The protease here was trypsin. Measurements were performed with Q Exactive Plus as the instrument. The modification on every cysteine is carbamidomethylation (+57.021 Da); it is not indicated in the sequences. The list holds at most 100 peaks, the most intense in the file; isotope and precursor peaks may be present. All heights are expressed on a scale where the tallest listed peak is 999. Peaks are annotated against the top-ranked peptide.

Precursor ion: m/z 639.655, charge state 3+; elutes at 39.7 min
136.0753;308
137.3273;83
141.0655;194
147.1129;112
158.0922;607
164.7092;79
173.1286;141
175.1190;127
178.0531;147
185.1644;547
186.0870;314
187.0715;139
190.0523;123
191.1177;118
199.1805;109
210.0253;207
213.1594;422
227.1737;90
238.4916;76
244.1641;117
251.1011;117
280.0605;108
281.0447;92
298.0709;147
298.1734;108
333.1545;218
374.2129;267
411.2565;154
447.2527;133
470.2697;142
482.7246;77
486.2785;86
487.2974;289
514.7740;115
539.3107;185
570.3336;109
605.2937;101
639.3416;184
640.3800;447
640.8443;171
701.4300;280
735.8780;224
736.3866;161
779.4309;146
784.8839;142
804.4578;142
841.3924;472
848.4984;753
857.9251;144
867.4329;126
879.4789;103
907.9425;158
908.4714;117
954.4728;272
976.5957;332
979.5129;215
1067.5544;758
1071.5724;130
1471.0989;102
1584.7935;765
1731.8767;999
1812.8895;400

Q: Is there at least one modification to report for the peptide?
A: No reportable modification.

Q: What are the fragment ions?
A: 175.1190 = y1, 374.2129 = y3, 487.2974 = y4, 701.4300 = y6, 848.4984 = y7, 976.5957 = y8, 570.3336 = y9^2, 735.8780 = y12^2, 1584.7935 = y13, 1731.8767 = y14, 186.0870 = b2, 333.1545 = b3, 470.2697 = y4-NH3, 857.9251 = y14-NH3^2, 158.0922 = a2, 199.1805 = int LI-CO, 227.1737 = int LI, 136.0753 = immonium Y

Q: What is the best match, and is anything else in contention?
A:
* NAFNTDDYKFTLIAQR [high]